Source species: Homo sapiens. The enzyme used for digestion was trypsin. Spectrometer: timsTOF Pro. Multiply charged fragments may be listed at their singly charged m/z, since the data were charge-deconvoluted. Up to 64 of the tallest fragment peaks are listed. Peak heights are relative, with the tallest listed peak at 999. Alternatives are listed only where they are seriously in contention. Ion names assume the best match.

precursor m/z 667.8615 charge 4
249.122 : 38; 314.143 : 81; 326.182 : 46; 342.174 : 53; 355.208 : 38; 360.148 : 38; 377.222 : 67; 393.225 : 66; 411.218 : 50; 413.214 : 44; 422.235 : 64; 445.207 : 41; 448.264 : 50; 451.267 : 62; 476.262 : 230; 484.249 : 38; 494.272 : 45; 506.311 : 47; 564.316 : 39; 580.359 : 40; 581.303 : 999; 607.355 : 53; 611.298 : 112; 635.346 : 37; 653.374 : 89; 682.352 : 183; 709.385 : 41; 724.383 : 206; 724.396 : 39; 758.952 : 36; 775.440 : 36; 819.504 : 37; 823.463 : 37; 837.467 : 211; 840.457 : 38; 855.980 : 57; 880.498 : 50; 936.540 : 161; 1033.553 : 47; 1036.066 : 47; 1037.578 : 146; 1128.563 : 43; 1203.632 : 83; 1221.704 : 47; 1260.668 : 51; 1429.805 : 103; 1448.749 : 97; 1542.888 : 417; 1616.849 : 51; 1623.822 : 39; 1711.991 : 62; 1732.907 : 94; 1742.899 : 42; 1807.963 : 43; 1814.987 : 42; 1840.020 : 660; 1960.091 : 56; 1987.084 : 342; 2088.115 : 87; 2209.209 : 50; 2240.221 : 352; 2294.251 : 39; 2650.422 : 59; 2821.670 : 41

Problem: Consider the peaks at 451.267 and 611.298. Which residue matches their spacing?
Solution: The spacing of 160.031 matches cysteine (C) with carbamidomethylation, whose residue mass is 160.031.

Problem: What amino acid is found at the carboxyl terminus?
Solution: S (serine).

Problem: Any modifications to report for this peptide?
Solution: Yes, this peptide carries carbamidomethylation on C5.

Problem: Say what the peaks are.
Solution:
y3 +HAS	314.143
y4 +V	413.214
y5 +A	484.249
y6 +P	581.303
y7 +T	682.352
y17	1732.907
b4	451.267
b5 +C[Carbamidomethyl]	611.298
b6 +L	724.383
b7 +L	837.467
b8 +V	936.540
b9 +T	1037.578
b11 +LA	1221.704
b13 +AH	1429.805
b14 +L	1542.888
b16^2+ +PA	855.980
b17 +E	1840.020
b18 +F	1987.084
b19 +T	2088.115
internal FT	249.122
internal LAAH	393.225
internal PAEF	445.207
internal PAVHA	476.262

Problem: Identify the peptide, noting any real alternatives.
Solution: LLSHC[Carbamidomethyl]LLVTLAAHLPAEFTPAVHAS
Confidence: almost certain, 99%

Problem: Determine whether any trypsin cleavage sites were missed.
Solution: Zero missed sites.

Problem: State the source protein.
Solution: Hemoglobin subunit alpha (HBA1, P69905), residues 101 to 125.

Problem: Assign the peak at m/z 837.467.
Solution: What appears at m/z 837.467 is b7, namely the first 7 residues (LLSHCLL), charge 1+.

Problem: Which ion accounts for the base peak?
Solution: The peak at m/z 581.303 is the ion y6, which here means the last 6 residues (PAVHAS), charge 1+.